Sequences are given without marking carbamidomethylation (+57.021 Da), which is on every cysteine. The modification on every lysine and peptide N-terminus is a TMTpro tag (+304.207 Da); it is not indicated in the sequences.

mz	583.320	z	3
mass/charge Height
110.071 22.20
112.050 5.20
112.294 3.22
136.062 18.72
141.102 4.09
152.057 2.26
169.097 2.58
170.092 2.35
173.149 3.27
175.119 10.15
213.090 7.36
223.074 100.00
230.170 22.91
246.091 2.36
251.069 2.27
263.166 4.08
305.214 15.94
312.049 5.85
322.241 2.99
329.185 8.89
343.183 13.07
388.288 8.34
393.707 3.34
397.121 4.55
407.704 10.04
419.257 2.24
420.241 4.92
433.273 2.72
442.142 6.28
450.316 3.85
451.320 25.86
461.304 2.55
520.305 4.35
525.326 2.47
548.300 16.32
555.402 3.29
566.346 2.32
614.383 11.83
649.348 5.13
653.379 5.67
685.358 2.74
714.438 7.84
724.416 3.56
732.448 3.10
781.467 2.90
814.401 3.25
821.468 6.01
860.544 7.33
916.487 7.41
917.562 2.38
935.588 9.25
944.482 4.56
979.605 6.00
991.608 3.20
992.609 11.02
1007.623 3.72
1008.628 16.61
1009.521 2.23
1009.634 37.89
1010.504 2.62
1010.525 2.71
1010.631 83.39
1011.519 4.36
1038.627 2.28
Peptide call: NEHELPASDK (prob. 99%)
Chemical formula: C63[13C]14H124N16[15N]4O25
Bonds covered: 9 of 9
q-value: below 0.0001
Protein match: Titin (TTN, Q8WZ42)
Residues: 6387-6396
Protein's organism: Homo sapiens
Measured neutral mass: 1746.938 Da
Order not shown by the fragments: none
Ions assigned:
ion	m/z
imm H	110.071
whole tag	305.214
b3++	343.183
b4++	407.704
b1	419.257
y1	451.320
a2	520.305
b2	548.300
y2	566.346
y3	653.379
b3	685.358
y4	724.416
b4	814.401
y5	821.468

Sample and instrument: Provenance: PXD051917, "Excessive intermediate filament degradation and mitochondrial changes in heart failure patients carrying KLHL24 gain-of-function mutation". The biological material was derived from Homo sapiens. Proteins were subjected to digestion with trypsin. Spectra from Orbitrap Exploris 480, fragmentation method HCD.